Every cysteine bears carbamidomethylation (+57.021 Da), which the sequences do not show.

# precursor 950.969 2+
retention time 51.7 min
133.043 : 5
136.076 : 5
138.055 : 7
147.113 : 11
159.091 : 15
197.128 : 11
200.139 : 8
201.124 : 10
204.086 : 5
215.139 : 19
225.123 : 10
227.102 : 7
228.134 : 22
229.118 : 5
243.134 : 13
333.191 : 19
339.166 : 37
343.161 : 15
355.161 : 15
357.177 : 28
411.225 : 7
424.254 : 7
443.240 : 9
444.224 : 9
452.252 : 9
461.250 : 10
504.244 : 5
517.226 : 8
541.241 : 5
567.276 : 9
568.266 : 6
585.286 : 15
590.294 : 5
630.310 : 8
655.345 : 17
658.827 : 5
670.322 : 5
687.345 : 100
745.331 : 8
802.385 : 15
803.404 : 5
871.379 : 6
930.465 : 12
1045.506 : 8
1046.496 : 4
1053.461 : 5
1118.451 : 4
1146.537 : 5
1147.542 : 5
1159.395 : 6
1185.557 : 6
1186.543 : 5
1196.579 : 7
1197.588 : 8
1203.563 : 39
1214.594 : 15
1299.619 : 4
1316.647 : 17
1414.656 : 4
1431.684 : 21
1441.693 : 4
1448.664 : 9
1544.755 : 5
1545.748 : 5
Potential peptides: {"ELNLDIGTDKDPEQWK": "near certain"}
Elemental formula: C83H129N21O30
Monoisotopic mass: 1899.9214 Da
Explained intensity: 80%
Protein's organism: Ovis aries
Order not fixed by the main ion series: E1-L2, K10-D11
Peaks accounted for:
- y(1), 147.11
- immonium W, 159.09
- int LN-CO, 200.14
- int LD-CO, 201.12
- a(2), 215.14
- b(2)-H2O, 225.12
- int PE, 227.10
- int LN, 228.13
- int LD, 229.12
- b(2), 243.13
- y(2), 333.19
- b(3)-H2O, 339.17
- int NLD, 343.16
- int PEQ, 355.16
- b(3), 357.18
- y(3)-H2O, 443.24
- y(3)-NH3, 444.22
- b(4)-H2O, 452.25
- y(3), 461.25
- int PEQW, 541.24
- b(5)-H2O, 567.28
- b(5)-NH3, 568.27
- b(5), 585.29
- y(4), 590.29
- y(11)(2+), 658.83
- y(5)-NH3, 670.32
- y(5), 687.35
- y(7), 930.47
- y(8), 1045.51
- y(9), 1146.54
- y(9) M+1, 1147.54
- y(10)-H2O, 1185.56
- y(10)-NH3, 1186.54
- b(11)-H2O, 1196.58
- b(11)-H2O M+1, 1197.59
- y(10), 1203.56
- b(11), 1214.59
- y(11)-NH3, 1299.62
- y(11), 1316.65
- y(12)-NH3, 1414.66
- y(12), 1431.68
- y(13), 1544.76
- y(13) M+1, 1545.75

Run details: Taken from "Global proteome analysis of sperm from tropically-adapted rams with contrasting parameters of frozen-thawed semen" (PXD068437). The sample was obtained from Ovis aries. The digest was prepared with trypsin. Mass spectrometer: Q Exactive Plus.